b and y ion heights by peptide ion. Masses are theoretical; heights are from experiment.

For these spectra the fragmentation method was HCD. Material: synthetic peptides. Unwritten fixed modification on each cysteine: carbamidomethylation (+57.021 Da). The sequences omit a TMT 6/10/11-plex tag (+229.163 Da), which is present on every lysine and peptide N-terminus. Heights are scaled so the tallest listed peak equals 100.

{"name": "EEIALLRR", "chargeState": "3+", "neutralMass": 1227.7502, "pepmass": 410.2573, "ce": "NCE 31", "peaks": {"166.114": [1, "y(2)++"],"175.119": [60, "y(1)"],"222.656": [5, "y(3)++"],"279.198": [7, "y(4)++"],"314.716": [10, "y(5)++"],"331.220": [9, "y(2)"],"359.213": [19, "b(1)"],"371.258": [45, "y(6)++"],"435.780": [14, "y(7)++"],"444.304": [15, "y(3)"],"488.255": [100, "b(2)"],"527.827": [28, "b(7)++"],"557.388": [10, "y(4)"],"601.339": [52, "b(3)"],"628.425": [8, "y(5)"],"672.377": [47, "b(4)"],"741.509": [1, "y(6)"],"785.461": [15, "b(5)"],"870.552": [2, "y(7)"],"898.545": [5, "b(6)"]}}

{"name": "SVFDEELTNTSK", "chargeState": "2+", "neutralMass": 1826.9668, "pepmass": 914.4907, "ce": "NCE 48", "peaks": {"317.202": [100, "b(1)"],"376.276": [18, "y(1)"],"416.271": [36, "b(2)"],"463.308": [14, "y(2)"],"563.339": [11, "b(3)"],"564.355": [8, "y(3)"],"678.366": [47, "b(4)"],"807.409": [17, "b(5)"],"936.451": [11, "b(6)"],"1049.535": [2, "b(7)"]}}

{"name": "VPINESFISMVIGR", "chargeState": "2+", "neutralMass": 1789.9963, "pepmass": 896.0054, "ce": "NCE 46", "peaks": {"175.119": [57, "y(1)"],"232.140": [21, "y(2)"],"329.239": [100, "b(1)"],"345.224": [17, "y(3)"],"426.291": [8, "b(2)"],"444.293": [12, "y(4)"],"539.375": [17, "b(3)"],"575.333": [10, "y(5)"],"653.418": [13, "b(4)"],"662.365": [19, "y(6)"],"775.449": [11, "y(7)"],"782.461": [9, "b(5)"],"869.493": [16, "b(6)"],"922.518": [8, "y(8)"],"1009.550": [17, "y(9)"],"1016.561": [10, "b(7)"],"1129.646": [2, "b(8)"],"1138.593": [5, "y(10)"],"1216.677": [2, "b(9)"],"1252.635": [8, "y(11)"],"1365.719": [4, "y(12)"],"1462.772": [11, "y(13)"]}}

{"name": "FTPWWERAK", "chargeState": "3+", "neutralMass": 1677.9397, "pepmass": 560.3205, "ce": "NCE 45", "peaks": {"302.211": [9, "y(3)++"],"376.276": [50, "y(1)"],"377.239": [59, "b(1)"],"447.313": [52, "y(2)"],"478.286": [100, "b(2)"],"575.339": [6, "b(3)"],"601.338": [4, "y(7)++"],"761.418": [23, "b(4)"],"918.536": [4, "y(5)"],"1076.540": [5, "b(6)"],"1201.668": [5, "y(7)"]}}

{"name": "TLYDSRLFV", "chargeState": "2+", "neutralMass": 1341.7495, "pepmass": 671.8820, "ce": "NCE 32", "peaks": {"265.155": [7, "y(2)"],"331.218": [11, "b(1)"],"378.239": [1, "y(3)"],"444.302": [9, "b(2)"],"483.266": [21, "b(6)++"],"539.808": [6, "b(7)++"],"607.365": [8, "b(3)"],"613.343": [12, "b(8)++"],"621.372": [100, "y(5)"],"722.392": [92, "b(4)"],"736.399": [3, "y(6)"],"899.462": [7, "y(7)"],"1012.546": [6, "y(8)"]}}

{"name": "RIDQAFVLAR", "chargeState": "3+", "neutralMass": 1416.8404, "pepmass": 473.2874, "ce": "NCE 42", "peaks": {"175.119": [52, "y(1)"],"193.639": [25, "b(1)++"],"246.156": [10, "y(2)"],"250.181": [2, "b(2)++"],"307.695": [100, "b(3)++"],"359.240": [23, "y(3)"],"371.724": [18, "b(4)++"],"386.271": [6, "b(1)"],"407.243": [25, "b(5)++"],"458.309": [25, "y(4)"],"460.253": [2, "y(8)++"],"480.777": [35, "b(6)++"],"499.355": [2, "b(2)"],"530.311": [8, "b(7)++"],"605.377": [21, "y(5)"],"614.382": [19, "b(3)"],"676.414": [11, "y(6)"],"742.441": [4, "b(4)"],"804.473": [15, "y(7)"],"813.478": [9, "b(5)"],"919.500": [4, "y(8)"],"960.546": [11, "b(6)"],"1032.584": [4, "y(9)"],"1059.615": [2, "b(7)"]}}

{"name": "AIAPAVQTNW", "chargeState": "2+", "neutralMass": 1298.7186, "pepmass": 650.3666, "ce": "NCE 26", "peaks": {"205.097": [7, "y(1)"],"301.207": [2, "b(1)"],"319.140": [18, "y(2)"],"414.291": [8, "b(2)"],"420.188": [9, "y(3)"],"485.328": [37, "b(3)"],"582.381": [1, "b(4)"],"647.315": [1, "y(5)"],"653.418": [88, "b(5)"],"752.487": [100, "b(6)"],"815.405": [3, "y(7)"],"880.545": [60, "b(7)"],"886.442": [1, "y(8)"],"981.593": [27, "b(8)"],"1095.636": [9, "b(9)"]}}

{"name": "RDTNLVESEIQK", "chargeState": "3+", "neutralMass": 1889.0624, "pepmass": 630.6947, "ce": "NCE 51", "peaks": {"193.639": [12, "b(1)++"],"251.153": [49, "b(2)++"],"301.677": [16, "b(3)++"],"358.698": [100, "b(4)++"],"376.276": [96, "y(1)"],"386.271": [25, "b(1)"],"415.240": [37, "b(5)++"],"464.774": [14, "b(6)++"],"501.298": [12, "b(2)"],"504.334": [67, "y(2)"],"529.296": [14, "b(7)++"],"602.346": [14, "b(3)"],"617.418": [20, "y(3)"],"716.389": [92, "b(4)"],"746.461": [6, "y(4)"],"829.473": [27, "b(5)"],"833.493": [6, "y(5)"],"928.541": [8, "b(6)"],"962.536": [4, "y(6)"],"1057.584": [6, "b(7)"],"1273.659": [4, "b(9)"]}}

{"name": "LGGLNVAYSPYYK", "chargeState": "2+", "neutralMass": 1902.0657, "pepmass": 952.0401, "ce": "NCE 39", "peaks": {"343.254": [38, "b(1)"],"376.276": [61, "y(1)"],"400.276": [20, "b(2)"],"457.297": [39, "b(3)"],"539.339": [49, "y(2)"],"570.381": [30, "b(4)"],"684.424": [91, "b(5)"],"702.402": [8, "y(3)"],"783.493": [54, "b(6)"],"799.455": [100, "y(4)"],"854.530": [63, "b(7)"],"886.487": [47, "y(5)"],"1017.593": [32, "b(8)"],"1049.551": [23, "y(6)"],"1104.625": [29, "b(9)"],"1120.588": [25, "y(7)"],"1219.656": [7, "y(8)"],"1333.699": [5, "y(9)"],"1364.741": [4, "b(11)"],"1446.783": [2, "y(10)"],"1527.804": [3, "b(12)"],"1560.826": [4, "y(12)"]}}

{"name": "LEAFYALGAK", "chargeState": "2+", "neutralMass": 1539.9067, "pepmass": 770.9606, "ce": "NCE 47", "peaks": {"343.254": [59, "b(1)"],"376.276": [34, "y(1)"],"447.313": [13, "y(2)"],"472.297": [100, "b(2)"],"504.334": [30, "y(3)"],"543.334": [64, "b(3)"],"617.418": [13, "y(4)"],"688.456": [8, "y(5)"],"690.402": [42, "b(4)"],"851.519": [3, "y(6)"],"853.466": [18, "b(5)"],"924.503": [9, "b(6)"],"1037.587": [1, "b(7)"],"1094.608": [1, "b(8)"]}}

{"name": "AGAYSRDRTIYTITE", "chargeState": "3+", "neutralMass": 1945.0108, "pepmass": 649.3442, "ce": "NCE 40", "peaks": {"148.060": [97, "y(1)"],"249.108": [100, "y(2)"],"301.207": [20, "b(1)"],"358.229": [10, "b(2)"],"418.235": [10, "b(6)++"],"429.266": [34, "b(3)"],"475.748": [37, "b(7)++"],"553.799": [7, "b(8)++"],"592.329": [19, "b(4)"],"604.323": [13, "b(9)++"],"634.336": [6, "y(10)++"],"660.865": [9, "b(10)++"],"679.361": [9, "b(5)"],"742.396": [9, "b(11)++"],"792.920": [10, "b(12)++"],"835.462": [12, "b(6)"],"950.489": [7, "b(7)"],"996.536": [9, "y(8)"]}}

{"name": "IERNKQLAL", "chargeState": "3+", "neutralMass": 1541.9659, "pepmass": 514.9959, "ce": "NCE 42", "peaks": {"132.102": [58, "y(1)"],"203.139": [58, "y(2)"],"314.703": [53, "b(3)++"],"343.254": [79, "b(1)"],"371.724": [11, "b(4)++"],"458.295": [5, "y(6)++"],"472.297": [100, "b(2)"],"550.353": [79, "b(5)++"],"600.867": [53, "y(8)++"],"614.382": [42, "b(6)++"],"742.441": [37, "b(4)"],"801.540": [5, "y(5)"],"915.582": [16, "y(6)"]}}

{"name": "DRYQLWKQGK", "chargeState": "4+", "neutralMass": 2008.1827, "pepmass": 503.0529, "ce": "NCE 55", "peaks": {"251.153": [49, "b(2)++"],"332.684": [9, "b(3)++"],"345.197": [100, "b(1)"],"376.276": [65, "y(1)"],"396.714": [32, "b(4)++"],"433.297": [87, "y(2)"],"453.256": [5, "b(5)++"],"459.810": [13, "y(4)++"],"501.298": [13, "b(2)"],"546.295": [4, "b(6)++"],"552.850": [5, "y(5)++"],"561.356": [40, "y(3)"],"664.362": [42, "b(3)"],"792.420": [14, "b(4)"],"905.504": [9, "b(5)"]}}